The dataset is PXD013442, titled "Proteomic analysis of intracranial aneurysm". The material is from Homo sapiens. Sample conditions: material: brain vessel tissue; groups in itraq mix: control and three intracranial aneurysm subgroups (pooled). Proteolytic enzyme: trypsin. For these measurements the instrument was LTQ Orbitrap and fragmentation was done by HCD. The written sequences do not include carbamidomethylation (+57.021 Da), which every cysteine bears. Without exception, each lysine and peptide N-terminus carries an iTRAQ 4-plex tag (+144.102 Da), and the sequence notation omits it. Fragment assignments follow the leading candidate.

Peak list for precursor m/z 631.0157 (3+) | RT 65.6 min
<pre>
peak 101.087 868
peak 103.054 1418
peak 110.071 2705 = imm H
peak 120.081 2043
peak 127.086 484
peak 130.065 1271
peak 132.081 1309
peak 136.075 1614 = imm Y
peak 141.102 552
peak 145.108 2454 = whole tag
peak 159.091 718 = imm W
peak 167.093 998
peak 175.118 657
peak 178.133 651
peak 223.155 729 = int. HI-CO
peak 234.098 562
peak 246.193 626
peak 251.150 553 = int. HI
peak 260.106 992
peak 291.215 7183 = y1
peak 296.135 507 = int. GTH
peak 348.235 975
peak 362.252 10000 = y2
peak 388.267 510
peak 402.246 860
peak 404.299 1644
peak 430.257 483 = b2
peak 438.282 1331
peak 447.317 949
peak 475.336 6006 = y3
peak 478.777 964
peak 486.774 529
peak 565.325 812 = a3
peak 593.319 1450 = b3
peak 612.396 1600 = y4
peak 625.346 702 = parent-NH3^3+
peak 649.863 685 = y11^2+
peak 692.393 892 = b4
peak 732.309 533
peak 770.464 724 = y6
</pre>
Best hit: VWYVSNIDGTHIAK
Match probability: 99%
PTMs: only the fixed ones; Molecular formula: C82[13C]6H135N21[15N]2O23; Mass error: +0.5 ppm; Explained intensity: 66%; Backbone bonds with an ion: 8 of 13; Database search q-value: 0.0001; Source protein: Glucose-6-phosphate isomerase (GPI, P06744)